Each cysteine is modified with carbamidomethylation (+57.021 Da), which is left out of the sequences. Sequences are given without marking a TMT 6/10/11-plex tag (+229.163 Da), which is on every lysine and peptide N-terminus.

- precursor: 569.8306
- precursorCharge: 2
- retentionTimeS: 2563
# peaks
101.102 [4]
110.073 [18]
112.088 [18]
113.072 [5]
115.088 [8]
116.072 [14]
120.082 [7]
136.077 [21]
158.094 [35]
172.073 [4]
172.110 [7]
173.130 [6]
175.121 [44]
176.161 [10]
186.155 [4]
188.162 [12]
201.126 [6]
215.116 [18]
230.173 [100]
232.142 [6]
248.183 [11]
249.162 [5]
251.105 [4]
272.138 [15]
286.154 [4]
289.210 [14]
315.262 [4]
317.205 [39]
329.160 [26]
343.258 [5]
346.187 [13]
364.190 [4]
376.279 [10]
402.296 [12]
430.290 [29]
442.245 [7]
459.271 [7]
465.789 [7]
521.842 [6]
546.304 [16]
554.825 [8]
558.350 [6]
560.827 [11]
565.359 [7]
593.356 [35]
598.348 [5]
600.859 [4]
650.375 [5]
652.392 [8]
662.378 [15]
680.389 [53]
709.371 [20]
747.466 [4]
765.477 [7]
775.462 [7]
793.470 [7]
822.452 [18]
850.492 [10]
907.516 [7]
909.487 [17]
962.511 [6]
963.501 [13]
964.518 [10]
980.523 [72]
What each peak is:
m/z 175.121: y1
m/z 232.142: y2
m/z 346.187: y4
m/z 459.271: y5
m/z 546.304: y6
m/z 709.371: y7
m/z 822.452: y8
m/z 317.205: b1
m/z 430.290: b2
m/z 593.356: b3
m/z 680.389: b4
m/z 793.470: b5
m/z 850.492: b6
m/z 907.516: b7
m/z 158.094: y1-NH3
m/z 215.116: y2-NH3
m/z 272.138: y3-NH3
m/z 329.160: y4-NH3
m/z 442.245: y5-NH3
m/z 662.378: b4-H2O
m/z 775.462: b5-H2O
m/z 289.210: a1
m/z 402.296: a2
m/z 565.359: a3
m/z 652.392: a4
m/z 765.477: a5
m/z 560.827: p-H2O++
m/z 172.073: internal GGG
m/z 173.130: internal SL-CO
m/z 201.126: internal SL
m/z 251.105: internal YS
m/z 364.190: internal LYS
m/z 112.088: imm(R-NH3)
m/z 136.077: imm(Y)
m/z 230.173: whole tag
Proposed sequence: SLYSLGGGR
Conf.: 99%
PTMs: only the fixed ones
Elemental formula: C47[13C]4H84N13[15N]O15
Calculated monoisotopic mass: 1137.6345 Da
Bond coverage: 8 of 8
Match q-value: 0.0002

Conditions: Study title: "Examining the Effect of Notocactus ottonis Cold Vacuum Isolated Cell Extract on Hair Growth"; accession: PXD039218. Recorded for this sample: organism: Mus musculus; material: skin; treatment: vehicle (propylene glycol, ethanol, water); time: 1 week; fraction: 4. Enzyme used for proteolysis: trypsin. Mass spectrometer: Q Exactive. Fragmentation method: HCD.